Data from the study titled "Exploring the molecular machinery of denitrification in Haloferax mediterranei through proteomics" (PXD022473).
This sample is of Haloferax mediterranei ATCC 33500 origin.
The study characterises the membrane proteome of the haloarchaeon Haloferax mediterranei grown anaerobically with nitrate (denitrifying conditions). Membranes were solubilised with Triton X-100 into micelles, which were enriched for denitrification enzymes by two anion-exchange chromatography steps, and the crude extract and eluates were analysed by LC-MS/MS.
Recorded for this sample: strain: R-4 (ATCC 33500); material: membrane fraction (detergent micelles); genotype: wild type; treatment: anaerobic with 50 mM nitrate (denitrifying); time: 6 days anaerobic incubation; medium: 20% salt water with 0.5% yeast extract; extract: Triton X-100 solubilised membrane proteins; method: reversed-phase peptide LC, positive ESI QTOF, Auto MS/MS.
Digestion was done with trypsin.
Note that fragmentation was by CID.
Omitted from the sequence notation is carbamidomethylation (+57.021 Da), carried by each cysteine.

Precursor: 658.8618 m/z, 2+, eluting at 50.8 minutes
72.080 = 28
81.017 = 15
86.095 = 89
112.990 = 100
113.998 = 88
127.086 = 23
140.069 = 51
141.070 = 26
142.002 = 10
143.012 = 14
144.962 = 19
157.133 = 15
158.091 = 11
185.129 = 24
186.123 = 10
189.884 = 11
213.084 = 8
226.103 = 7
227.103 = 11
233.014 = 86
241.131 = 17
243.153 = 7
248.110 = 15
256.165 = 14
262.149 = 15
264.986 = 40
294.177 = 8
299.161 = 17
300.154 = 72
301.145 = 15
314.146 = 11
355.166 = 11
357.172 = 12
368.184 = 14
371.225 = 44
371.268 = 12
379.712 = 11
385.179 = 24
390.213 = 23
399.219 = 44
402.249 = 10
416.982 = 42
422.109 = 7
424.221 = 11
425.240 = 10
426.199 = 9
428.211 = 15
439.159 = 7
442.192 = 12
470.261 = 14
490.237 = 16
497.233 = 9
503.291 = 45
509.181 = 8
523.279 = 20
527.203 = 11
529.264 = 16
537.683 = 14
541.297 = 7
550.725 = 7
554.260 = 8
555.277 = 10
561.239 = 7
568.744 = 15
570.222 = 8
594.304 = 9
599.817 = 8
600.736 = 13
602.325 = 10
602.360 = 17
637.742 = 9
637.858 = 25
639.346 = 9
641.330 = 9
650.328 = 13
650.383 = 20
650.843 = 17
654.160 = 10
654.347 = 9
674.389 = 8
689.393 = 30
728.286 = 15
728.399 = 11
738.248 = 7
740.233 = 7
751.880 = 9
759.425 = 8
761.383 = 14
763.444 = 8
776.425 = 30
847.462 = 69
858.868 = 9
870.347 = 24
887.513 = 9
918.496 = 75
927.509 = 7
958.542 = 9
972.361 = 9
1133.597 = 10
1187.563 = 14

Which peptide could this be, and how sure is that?
IADVAASSVLQSR (99%)

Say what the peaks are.
262.15: y2 | 390.21: y3 | 503.29: y4 | 602.36: y5 | 689.39: y6 | 776.43: y7 | 847.46: y8 | 918.50: y9 | 602.33: y12^2 | 185.13: b2 | 300.15: b3 | 399.22: b4 | 470.26: b5 | 541.30: b6 | 927.51: b10 | 158.09: y1-17 | 379.71: y7-18^2 | 523.28: b6-18 | 157.13: a2 | 371.23: a4 | 72.08: imm V | 86.10: imm L/I